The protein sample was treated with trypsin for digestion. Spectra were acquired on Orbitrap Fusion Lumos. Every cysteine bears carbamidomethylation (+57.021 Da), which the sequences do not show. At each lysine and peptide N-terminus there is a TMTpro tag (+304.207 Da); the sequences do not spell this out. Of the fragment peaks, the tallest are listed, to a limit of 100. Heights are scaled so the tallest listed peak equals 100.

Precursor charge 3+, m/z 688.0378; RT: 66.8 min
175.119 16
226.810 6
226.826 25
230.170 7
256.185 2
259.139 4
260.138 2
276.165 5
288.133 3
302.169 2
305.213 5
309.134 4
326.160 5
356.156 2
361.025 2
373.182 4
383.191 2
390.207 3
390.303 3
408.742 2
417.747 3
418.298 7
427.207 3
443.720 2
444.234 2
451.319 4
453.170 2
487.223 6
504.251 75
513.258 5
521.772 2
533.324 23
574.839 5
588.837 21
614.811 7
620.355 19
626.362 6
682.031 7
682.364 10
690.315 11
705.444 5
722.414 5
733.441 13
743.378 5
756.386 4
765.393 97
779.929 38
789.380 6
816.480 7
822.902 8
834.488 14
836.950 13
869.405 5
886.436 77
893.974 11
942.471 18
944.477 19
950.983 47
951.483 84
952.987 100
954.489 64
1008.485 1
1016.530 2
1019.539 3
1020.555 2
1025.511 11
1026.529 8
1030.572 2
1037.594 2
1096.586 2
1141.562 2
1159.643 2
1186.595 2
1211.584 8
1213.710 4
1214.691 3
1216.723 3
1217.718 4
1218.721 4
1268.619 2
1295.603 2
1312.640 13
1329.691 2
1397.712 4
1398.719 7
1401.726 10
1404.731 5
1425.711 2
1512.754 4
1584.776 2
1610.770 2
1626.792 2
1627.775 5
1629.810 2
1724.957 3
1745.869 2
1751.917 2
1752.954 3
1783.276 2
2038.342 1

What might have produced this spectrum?
LDSITWRPVADNNTR, 0.99

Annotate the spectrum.
175.119 y1, 276.165 y2, 390.207 y3, 504.251 y4, 690.315 y6, 789.380 y7, 886.436 y8, 443.720 y8²⁺, 521.772 y9²⁺, 614.811 y10²⁺, 765.393 y13²⁺, 822.902 y14²⁺, 418.298 b1, 533.324 b2, 620.355 b3, 733.441 b4, 834.488 b5, 588.837 b7²⁺, 722.414 b10²⁺, 779.929 b11²⁺, 836.950 b12²⁺, 893.974 b13²⁺, 259.139 y2-NH3, 373.182 y3-NH3, 487.223 y4-NH3, 869.405 y8-NH3, 1025.511 y9-NH3, 513.258 y9-NH3²⁺, 1211.584 y10-NH3, 1312.640 y11-NH3, 1425.711 y12-NH3, 1512.754 y13-NH3, 756.386 y13-H2O²⁺, 1626.792 y14-H2O, 1627.775 y14-NH3, 816.480 b5-H2O, 1159.643 b7-NH3, 390.303 a1, 705.444 a4, 682.031 parent-H2O³⁺, 682.364 parent-NH3³⁺, 260.138 internal TW-CO, 288.133 internal TW, 302.169 internal SIT, 383.191 internal PVAD, 444.234 internal TWR, 305.213 whole tag

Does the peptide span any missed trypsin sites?
No missed cleavages.